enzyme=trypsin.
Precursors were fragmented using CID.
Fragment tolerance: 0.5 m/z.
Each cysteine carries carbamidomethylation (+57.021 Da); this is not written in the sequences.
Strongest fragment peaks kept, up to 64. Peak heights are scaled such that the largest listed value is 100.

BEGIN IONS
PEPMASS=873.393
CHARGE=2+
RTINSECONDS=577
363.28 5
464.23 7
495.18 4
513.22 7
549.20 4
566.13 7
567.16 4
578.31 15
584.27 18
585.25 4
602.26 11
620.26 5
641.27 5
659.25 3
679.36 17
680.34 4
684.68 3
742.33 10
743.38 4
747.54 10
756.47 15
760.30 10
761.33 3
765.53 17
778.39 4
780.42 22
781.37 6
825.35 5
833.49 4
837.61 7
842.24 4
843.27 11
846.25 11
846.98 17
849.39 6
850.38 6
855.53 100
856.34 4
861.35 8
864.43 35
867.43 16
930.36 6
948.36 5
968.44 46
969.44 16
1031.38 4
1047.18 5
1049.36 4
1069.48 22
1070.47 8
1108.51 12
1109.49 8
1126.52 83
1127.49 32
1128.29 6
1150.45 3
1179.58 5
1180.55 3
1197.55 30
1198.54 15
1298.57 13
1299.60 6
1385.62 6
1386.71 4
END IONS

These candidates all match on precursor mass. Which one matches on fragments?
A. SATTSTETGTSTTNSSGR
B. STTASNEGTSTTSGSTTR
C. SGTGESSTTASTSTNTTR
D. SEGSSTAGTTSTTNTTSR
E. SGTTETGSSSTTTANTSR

SEGSSTAGTTSTTNTTSR (D). Matched ions (b and y): 5 for A, 4 for B, 3 for C, 16 for D and 4 for E.

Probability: 0.99
Peaks accounted for:
m/z 363.28: y3
m/z 464.23: y4
m/z 578.31: y5
m/z 679.36: y6
m/z 780.42: y7
m/z 867.43: y8
m/z 968.44: y9
m/z 1069.48: y10
m/z 1126.52: y11
m/z 1197.55: y12
m/z 1298.57: y13
m/z 1385.62: y14
m/z 765.53: y16^2
m/z 549.20: b6
m/z 620.26: b7
m/z 778.39: b9
m/z 849.39: y8-H2O
m/z 1108.51: y11-H2O
m/z 1179.58: y12-H2O
m/z 756.47: y16-H2O^2
m/z 602.26: b7-H2O
m/z 659.25: b8-H2O
m/z 760.30: b9-H2O
m/z 861.35: b10-H2O
m/z 948.36: b11-H2O
m/z 1049.36: b12-H2O
m/z 1150.45: b13-H2O
m/z 864.43: p-H2O^2
m/z 680.34: y6 isotope
m/z 781.37: y7 isotope
m/z 969.44: y9 isotope
m/z 1070.47: y10 isotope
m/z 1127.49: y11 isotope
m/z 1198.54: y12 isotope
m/z 1299.60: y13 isotope
m/z 1386.71: y14 isotope